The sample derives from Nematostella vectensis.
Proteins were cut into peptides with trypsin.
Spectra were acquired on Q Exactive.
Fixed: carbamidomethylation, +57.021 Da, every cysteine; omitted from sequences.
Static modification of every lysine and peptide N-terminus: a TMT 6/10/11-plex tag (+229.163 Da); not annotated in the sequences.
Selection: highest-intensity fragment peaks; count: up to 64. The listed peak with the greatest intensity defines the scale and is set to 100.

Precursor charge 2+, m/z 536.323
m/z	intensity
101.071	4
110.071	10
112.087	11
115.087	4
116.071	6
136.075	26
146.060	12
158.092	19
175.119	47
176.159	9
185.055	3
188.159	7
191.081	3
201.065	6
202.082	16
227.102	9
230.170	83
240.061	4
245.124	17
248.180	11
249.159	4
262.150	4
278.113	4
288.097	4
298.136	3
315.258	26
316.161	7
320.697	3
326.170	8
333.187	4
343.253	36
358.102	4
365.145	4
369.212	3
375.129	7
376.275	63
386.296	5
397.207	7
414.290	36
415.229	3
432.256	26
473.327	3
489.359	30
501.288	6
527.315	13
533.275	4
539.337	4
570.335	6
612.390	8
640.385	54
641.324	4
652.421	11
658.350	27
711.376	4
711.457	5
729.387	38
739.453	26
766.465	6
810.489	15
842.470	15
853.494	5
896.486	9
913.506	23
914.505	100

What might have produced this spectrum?
IAPEVASR (confidence 99%)

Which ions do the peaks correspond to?
immonium R-NH3 = 112.087 | y1-NH3 = 158.092 | y1 = 175.119 | internal-PE = 227.102 | tag ion = 230.170 | y2-NH3 = 245.124 | y2 = 262.150 | a1 = 315.258 | y3-NH3 = 316.161 | internal-PEV = 326.170 | y3 = 333.187 | b1 = 343.253 | a2 = 386.296 | internal-APEV = 397.207 | b2 = 414.290 | y4-NH3 = 415.229 | y4 = 432.256 | parent-H2O 2+ = 527.315 | a4 = 612.390 | b4 = 640.385 | y6-NH3 = 641.324 | y6 = 658.350 | y7-H2O = 711.376 | a5 = 711.457 | y7 = 729.387 | b5 = 739.453 | b6 = 810.489

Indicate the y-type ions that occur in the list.
y1, y2, y3, y4, y6 and y7.